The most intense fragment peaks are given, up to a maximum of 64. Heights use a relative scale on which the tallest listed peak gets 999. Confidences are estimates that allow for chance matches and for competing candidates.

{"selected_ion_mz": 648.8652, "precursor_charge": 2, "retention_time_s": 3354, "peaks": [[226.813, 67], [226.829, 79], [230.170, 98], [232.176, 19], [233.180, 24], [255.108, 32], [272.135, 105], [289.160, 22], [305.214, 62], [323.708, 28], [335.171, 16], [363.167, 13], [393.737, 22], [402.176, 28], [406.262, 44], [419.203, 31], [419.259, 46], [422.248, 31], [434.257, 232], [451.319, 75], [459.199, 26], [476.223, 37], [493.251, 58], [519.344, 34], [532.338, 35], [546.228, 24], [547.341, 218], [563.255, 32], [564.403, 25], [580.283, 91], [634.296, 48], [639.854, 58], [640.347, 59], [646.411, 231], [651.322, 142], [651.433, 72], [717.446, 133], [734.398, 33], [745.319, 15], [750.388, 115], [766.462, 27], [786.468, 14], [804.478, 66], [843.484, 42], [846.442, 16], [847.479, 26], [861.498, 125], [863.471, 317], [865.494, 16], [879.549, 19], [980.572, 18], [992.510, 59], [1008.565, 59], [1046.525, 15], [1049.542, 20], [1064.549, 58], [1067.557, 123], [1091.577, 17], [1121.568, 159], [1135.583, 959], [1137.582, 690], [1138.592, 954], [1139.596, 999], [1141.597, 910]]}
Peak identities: 289.160 (y2) | 493.251 (y4) | 580.283 (y5) | 651.322 (y6) | 750.388 (y7) | 863.471 (y8) | 434.257 (b1) | 547.341 (b2) | 646.411 (b3) | 717.446 (b4) | 804.478 (b5) | 861.498 (b6) | 1008.565 (b7) | 272.135 (y2-NH3) | 419.203 (y3-NH3) | 476.223 (y4-NH3) | 563.255 (y5-NH3) | 634.296 (y6-NH3) | 846.442 (y8-NH3) | 786.468 (b5-H2O) | 843.484 (b6-H2O) | 406.262 (a1) | 519.344 (a2) | 980.572 (a7) | 639.854 (parent-H2O++) | 640.347 (parent-NH3++) | 363.167 (int(ASGF)) | 305.214 (whole tag)
Possible identities:
#1 (+304.21)-ELVASGFNR (almost certain)
Elemental formula: C51[13C]7H94N14[15N]2O17
Monoisotopic mass: 1295.7158 Da
Bonds covered: 7 of 8
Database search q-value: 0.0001
Measured neutral mass: 1295.716 Da
Residues whose order the peaks leave open: N8-R9

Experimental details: Digestion: trypsin. Spectra from Orbitrap Fusion Lumos.